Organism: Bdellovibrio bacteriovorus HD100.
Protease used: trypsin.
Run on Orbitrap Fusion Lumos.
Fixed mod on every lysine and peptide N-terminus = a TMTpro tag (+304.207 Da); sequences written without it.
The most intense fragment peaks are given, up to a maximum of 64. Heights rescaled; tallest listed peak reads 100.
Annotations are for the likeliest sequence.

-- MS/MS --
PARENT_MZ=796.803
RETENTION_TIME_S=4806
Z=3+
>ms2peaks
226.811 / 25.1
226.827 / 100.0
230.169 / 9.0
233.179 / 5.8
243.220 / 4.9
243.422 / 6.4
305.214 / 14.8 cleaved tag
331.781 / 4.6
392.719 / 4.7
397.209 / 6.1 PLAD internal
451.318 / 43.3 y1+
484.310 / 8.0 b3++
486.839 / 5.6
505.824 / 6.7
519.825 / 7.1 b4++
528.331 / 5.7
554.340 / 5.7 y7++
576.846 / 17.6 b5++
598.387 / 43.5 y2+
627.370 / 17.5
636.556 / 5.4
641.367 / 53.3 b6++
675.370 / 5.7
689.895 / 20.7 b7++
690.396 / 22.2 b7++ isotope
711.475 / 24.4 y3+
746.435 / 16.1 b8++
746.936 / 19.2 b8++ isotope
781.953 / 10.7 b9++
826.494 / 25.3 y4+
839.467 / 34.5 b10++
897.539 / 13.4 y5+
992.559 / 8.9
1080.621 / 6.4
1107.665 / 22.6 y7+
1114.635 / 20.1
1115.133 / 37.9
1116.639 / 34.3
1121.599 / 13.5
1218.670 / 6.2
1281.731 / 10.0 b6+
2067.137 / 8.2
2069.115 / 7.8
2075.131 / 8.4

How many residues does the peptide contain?
Residues: 13.

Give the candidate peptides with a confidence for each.
TKEANEPLADLFK - 0.99